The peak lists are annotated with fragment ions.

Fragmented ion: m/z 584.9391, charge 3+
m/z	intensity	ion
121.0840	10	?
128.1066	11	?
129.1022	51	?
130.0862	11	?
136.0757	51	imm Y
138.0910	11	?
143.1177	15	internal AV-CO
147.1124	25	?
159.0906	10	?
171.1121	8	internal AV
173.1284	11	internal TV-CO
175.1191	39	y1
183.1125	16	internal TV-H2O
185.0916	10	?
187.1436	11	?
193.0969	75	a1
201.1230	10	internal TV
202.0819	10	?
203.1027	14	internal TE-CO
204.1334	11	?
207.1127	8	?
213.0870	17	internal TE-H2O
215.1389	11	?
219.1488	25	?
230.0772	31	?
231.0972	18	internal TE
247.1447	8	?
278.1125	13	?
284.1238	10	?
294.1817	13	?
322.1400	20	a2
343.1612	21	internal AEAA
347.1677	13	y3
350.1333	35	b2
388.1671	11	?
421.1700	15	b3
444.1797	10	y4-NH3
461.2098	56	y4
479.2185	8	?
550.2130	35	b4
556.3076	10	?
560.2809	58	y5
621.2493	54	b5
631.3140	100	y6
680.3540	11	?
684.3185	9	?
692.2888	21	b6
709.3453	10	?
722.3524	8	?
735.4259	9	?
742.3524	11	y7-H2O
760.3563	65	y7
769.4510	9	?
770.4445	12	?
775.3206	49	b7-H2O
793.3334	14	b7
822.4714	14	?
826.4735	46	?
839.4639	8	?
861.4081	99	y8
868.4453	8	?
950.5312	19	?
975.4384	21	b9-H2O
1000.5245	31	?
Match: (+57.02)-YEAEAATVTEAVNGDR (low, 55%) / YE(+57.02)AEAATVTEAVNGDR (very low, 20%)
These differ only in where the modification sits.
Measured neutral mass: 1751.795 Da

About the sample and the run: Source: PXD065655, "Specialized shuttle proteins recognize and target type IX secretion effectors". Taxon: Flavobacterium johnsoniae. Sample details: strain: CJ1827 (streptomycin-resistant derivative of ATCC 17061); material: cell lysate; medium: Casitone Yeast Extract (CYE); extract: anti-GFP co-immunoprecipitation after DSSO cross-linking. Peptides were generated by digestion with trypsin. Tandem mass spectra were obtained on Q Exactive Plus. Note that fragments of known charge are reported as if singly charged.